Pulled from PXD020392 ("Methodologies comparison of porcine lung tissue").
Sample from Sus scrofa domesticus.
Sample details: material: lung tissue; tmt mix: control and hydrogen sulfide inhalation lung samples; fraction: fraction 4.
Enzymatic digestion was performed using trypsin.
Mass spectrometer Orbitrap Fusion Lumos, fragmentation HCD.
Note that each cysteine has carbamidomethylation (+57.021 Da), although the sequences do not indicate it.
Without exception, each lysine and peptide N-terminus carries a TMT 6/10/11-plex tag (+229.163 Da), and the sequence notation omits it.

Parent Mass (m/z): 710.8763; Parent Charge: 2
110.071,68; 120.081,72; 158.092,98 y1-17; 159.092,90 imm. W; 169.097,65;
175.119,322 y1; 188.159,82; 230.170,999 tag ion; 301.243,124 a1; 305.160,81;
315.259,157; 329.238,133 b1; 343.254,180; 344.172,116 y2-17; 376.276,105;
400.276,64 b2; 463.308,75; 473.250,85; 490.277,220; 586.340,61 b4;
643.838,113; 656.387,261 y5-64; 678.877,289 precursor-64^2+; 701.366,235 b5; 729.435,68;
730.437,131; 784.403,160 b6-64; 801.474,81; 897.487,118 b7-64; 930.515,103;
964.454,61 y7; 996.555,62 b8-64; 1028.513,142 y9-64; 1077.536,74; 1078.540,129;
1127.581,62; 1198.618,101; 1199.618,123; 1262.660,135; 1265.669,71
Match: VAGEDM[+15.9949]LVWR [0.99]
Modifications: oxidation on M6
Elemental formula: C60[13C]4H102N15[15N]O18S
Theoretical neutral mass: 1419.7383 Da
Intensity explained: 58%
Cleavages seen: 6 of 9
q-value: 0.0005
Order not shown by the fragments: M6-W9